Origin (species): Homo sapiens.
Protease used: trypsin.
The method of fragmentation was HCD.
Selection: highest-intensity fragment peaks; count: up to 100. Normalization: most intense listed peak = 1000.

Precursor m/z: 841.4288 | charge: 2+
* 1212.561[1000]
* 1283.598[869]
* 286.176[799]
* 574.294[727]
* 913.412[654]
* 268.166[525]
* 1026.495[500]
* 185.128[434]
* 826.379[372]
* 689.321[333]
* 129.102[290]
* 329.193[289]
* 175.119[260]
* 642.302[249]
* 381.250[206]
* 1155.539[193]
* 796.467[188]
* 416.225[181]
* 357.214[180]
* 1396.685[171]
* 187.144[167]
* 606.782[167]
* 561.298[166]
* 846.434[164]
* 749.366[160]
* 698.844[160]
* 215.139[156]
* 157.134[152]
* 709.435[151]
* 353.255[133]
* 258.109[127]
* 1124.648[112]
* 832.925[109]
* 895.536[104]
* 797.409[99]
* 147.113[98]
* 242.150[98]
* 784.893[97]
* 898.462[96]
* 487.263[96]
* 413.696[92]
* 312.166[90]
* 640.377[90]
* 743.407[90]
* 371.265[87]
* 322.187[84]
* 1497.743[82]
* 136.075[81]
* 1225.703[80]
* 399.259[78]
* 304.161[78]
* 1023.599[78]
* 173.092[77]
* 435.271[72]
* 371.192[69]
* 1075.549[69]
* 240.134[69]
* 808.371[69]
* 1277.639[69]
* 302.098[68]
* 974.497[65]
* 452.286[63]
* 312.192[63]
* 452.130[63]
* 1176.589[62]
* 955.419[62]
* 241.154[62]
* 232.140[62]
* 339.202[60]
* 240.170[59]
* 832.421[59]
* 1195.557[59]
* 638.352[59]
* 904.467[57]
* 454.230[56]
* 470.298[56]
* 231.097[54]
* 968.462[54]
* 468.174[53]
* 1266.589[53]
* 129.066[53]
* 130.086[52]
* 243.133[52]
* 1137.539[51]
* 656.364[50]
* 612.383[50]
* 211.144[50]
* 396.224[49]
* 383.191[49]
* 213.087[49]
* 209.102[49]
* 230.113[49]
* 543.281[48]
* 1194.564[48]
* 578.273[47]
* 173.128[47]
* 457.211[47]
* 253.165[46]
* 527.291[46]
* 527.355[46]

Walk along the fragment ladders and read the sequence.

Taking the precursor at m/z 841.4288 with its charge of 2+, we get a neutral mass of 1680.843 Da.

The y ions, taken from the C-terminus, build up from water plus a proton (19.018):
y1 175.119: +156.101 = R
y2 232.140: +57.021 = G
y3 329.193: +97.053 = P
y4 416.225: +87.032 = S
y5 487.263: +71.038 = A
y6 574.294: +87.031 = S
y7 689.321: +115.027 = D
y8 826.379: +137.058 = H
y9 913.412: +87.033 = S
y10 1026.495: +113.083 = L/I
y11 1155.539: +129.044 = E
y12 1212.561: +57.022 = G
y13 1283.598: +71.037 = A
y14 1396.685: +113.087 = L/I
How far from the last y ion to MH+? 285.17 = possibly V + W (order not shown)

b series, N-terminal residue first, counted from a proton (1.007):
b2 185.128: +184.121 = possibly A + L/I (order not shown)
b3 286.176: +101.048 = T
b4 399.259: +113.083 = L/I
b5 470.298: +71.039 = A
b ion 656.364: +186.066 = possibly W, or A + D, or E + G (order not shown)

From these steps alone: [gap 184.121]TLAGELSHDSASPGR. Read L as L or I.

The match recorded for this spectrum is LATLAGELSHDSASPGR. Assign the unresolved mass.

The gap of 184.121 is LA, calculated 184.121.
Whole peptide: calculated 1680.843 Da, measured 1680.843.

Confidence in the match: 99%
Ion assignments:
* 175.119 = y1 +R
* 232.140 = y2 +G
* 329.193 = y3 +P
* 416.225 = y4 +S
* 487.263 = y5 +A
* 574.294 = y6 +S
* 689.321 = y7 +D
* 826.379 = y8 +H
* 413.696 = y8^2+
* 913.412 = y9 +S
* 457.211 = y9^2+
* 1026.495 = y10 +L
* 1155.539 = y11 +E
* 578.273 = y11^2+
* 1212.561 = y12 +G
* 606.782 = y12^2+
* 1283.598 = y13 +A
* 642.302 = y13^2+
* 1396.685 = y14 +L
* 698.844 = y14^2+
* 749.366 = y15^2+ +T
* 784.893 = y16^2+ +A
* 185.128 = b2 +LA
* 286.176 = b3 +T
* 399.259 = b4 +L
* 470.298 = b5 +A
* 656.364 = b7 +GE
* 312.166 = y3-NH3
* 808.371 = y8-H2O
* 268.166 = b3-H2O
* 381.250 = b4-H2O
* 452.286 = b5-H2O
* 638.352 = b7-H2O
* 157.134 = a2
* 371.265 = a4
* 832.421 = precursor-H2O^2+
* 129.066 = internal AG
* 173.092 = internal AT
* 187.144 = internal TL-CO
* 215.139 = internal TL
* 242.150 = internal LAG
* 243.133 = internal EL
* 258.109 = internal AGE
* 357.214 = internal ATLA
* 371.192 = internal LAGE
* 832.925 = precursor-H2O^2+ iso1